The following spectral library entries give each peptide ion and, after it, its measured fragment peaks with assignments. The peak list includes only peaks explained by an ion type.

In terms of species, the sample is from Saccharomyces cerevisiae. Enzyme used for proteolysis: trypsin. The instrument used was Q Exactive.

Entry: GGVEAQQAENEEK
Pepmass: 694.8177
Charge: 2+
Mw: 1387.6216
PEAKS
129.102   2161 <y1-H2O>
147.112   2404 <y1>
186.124   1437 <a3>
214.117   6740 <b3>
276.156   1447 <y2>
343.159   1850 <b4>
414.197   1641 <b5>
519.237   5008 <y4>
648.280   2323 <y5>
719.318   9999 <y6>
830.351   2327 <y7-NH3>
847.373   6547 <y7>
958.405   5753 <y8-NH3>
975.434   1617 <y8>
1046.476   9141 <y9>
1175.505   2042 <y10>
//
Reliability: 0.99

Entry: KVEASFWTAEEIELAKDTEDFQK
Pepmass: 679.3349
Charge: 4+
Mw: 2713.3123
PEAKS
201.086   1424 <internal EA>
215.139   4936 <internal EI-CO>
243.132   2644 <internal EI>
258.144   1318 <b5²⁺>
259.091   1610 <internal EE>
275.171   1227 <y2>
330.129   2464 <internal AEE>
357.214   1208 <b3>
422.237   4267 <y3>
428.248   1025 <b4>
431.177   993 <internal TAEE>
515.281   1330 <b5>
537.263   3139 <y4>
634.356   1149 <a6>
644.333   1212 <b6-H2O>
662.346   9999 <b6>
767.352   3291 <y6>
774.390   1286 <y13-H2O²⁺>
847.904   4284 <y14²⁺>
848.418   5917 <b7>
882.374   5151 <y7>
931.462   2942 <b8-H2O>
932.452   958 <b8-NH3>
933.951   3178 <y16²⁺>
1010.474   3205 <y8>
1081.514   5463 <y9>
1194.603   2319 <y10>
1195.601   2790 <y10+i>
1323.633   3596 <y11>
//
Reliability: 0.99